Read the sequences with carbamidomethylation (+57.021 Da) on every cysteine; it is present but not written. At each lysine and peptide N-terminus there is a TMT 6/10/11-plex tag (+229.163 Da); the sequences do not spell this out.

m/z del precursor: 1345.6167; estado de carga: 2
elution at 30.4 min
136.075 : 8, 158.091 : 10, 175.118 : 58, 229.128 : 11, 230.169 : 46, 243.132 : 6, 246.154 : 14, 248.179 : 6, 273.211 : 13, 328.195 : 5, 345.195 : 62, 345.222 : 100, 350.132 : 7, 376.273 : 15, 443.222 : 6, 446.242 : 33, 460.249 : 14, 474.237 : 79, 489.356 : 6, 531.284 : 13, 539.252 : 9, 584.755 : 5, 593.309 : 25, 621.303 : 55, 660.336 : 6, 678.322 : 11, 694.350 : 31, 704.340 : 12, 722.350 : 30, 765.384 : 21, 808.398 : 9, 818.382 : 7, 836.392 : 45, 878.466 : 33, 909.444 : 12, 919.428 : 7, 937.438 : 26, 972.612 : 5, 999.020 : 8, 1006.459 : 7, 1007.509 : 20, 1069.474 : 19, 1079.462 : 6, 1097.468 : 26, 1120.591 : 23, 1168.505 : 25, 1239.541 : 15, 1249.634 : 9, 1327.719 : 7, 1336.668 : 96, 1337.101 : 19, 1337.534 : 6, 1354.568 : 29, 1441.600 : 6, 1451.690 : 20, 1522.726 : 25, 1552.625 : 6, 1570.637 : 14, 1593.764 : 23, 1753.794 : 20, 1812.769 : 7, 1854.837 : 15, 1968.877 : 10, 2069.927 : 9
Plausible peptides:
  DEFTNTCAADSEIELAYADVAR | 0.99
Mods: only the fixed ones; Elemental formula: C111[13C]4H177N28[15N]O43S; Share of listed intensity explained: 93%; Bond coverage: 21 of 21; Precursor neutral mass: 2689.219 Da; Order not fixed by the main ion series: none
Annotated peaks:
m/z 345.222: y3+
m/z 1336.668: y12+
m/z 474.237: b2+
m/z 345.195: b1+
m/z 175.118: y1+
m/z 621.303: b3+
m/z 230.169: intact tag
m/z 836.392: b5+
m/z 878.466: y8+
m/z 446.242: a2+
m/z 694.350: y6+
m/z 722.350: b4+
m/z 1354.568: b10+
m/z 1097.468: b7+
m/z 937.438: b6+
m/z 593.309: a3+
m/z 1522.726: y14+
m/z 1168.505: b8+
m/z 1120.591: y10+
m/z 1593.764: y15+
m/z 765.384: y7+
m/z 1007.509: y9+
m/z 1451.690: y13+
m/z 1753.794: y16+
m/z 1337.101: prec-NH3++
m/z 1069.474: a7+
m/z 1239.541: b9+
m/z 1854.837: y17+
m/z 1570.637: b12+
m/z 460.249: y4+
m/z 246.154: y2+
m/z 531.284: y5+
m/z 704.340: b4-H2O+
m/z 909.444: a6+
m/z 229.128: y2-NH3+
m/z 1968.877: y18+
m/z 158.091: y1-NH3+
m/z 2069.927: y19+
m/z 1249.634: y11+
m/z 808.398: a5+
m/z 136.075: imm Y
m/z 350.132: YAD internal
m/z 1812.769: b14+
m/z 919.428: b6-H2O+
m/z 818.382: b5-H2O+
m/z 1441.600: b11+
m/z 243.132: EI internal
m/z 443.222: y4-NH3+
m/z 1337.534: b10-NH3+
m/z 1552.625: b12-H2O+
m/z 1079.462: b7-H2O+
m/z 328.195: y3-NH3+

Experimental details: Digestion enzyme: trypsin. The fragmentation method was HCD.